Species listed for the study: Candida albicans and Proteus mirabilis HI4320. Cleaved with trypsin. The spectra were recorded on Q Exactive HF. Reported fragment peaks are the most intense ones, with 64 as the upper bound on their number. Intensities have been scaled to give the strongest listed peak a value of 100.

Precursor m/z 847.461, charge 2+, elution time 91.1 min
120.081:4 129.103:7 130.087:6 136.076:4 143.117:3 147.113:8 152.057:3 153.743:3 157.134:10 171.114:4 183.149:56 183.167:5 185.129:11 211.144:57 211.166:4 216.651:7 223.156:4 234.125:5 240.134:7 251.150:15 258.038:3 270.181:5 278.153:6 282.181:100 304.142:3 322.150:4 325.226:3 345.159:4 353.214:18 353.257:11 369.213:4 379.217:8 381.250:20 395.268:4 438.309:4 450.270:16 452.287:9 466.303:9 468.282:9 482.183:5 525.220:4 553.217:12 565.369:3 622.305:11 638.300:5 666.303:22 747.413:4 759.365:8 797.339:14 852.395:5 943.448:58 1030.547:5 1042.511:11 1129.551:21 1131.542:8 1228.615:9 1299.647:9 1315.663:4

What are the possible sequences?
ALPLAVSVPSHC(cam)ALMK
Confidence: 0.99

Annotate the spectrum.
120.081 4 none
129.103 7 y1-H2O
130.087 6 y1-NH3
136.076 4 none
143.117 3 int AV-CO
147.113 8 y1
152.057 3 none
153.743 3 none
157.134 10 a2
171.114 4 int AV
183.149 56 int LP-CO
183.167 5 none
185.129 11 b2
211.144 57 int LP
211.166 4 none
216.651 7 none
223.156 4 none
234.125 5 none
240.134 7 none
251.150 15 none
258.038 3 none
270.181 5 none
278.153 6 y2
282.181 100 b3
304.142 3 int PSH-H2O
322.150 4 int PSH
325.226 3 none
345.159 4 int C(cam)AL
353.214 18 none
353.257 11 none
369.213 4 none
379.217 8 none
381.250 20 int PLAV
395.268 4 b4
438.309 4 a5
450.270 16 none
452.287 9 none
466.303 9 b5
468.282 9 int PLAVS
482.183 5 int PSHC(cam)
525.220 4 none
553.217 12 int PSHC(cam)A
565.369 3 b6
622.305 11 y5
638.300 5 none
666.303 22 int PSHC(cam)AL
747.413 4 none
759.365 8 y6
797.339 14 none
852.395 5 none
943.448 58 y8
1030.547 5 none
1042.511 11 y9
1129.551 21 y10
1131.542 8 none
1228.615 9 y11
1299.647 9 y12
1315.663 4 none

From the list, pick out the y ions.
y1, y2, y5, y6, y8, y9, y10, y11 and y12.

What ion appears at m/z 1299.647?
Peak at m/z 1299.647, assigned y12: the last 12 residues (AVSVPSHCALMK), charge 1+.

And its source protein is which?
Malonyl CoA-acyl carrier protein transacylase (fabD, B4ETC8, Proteus mirabilis), residues 191 to 206.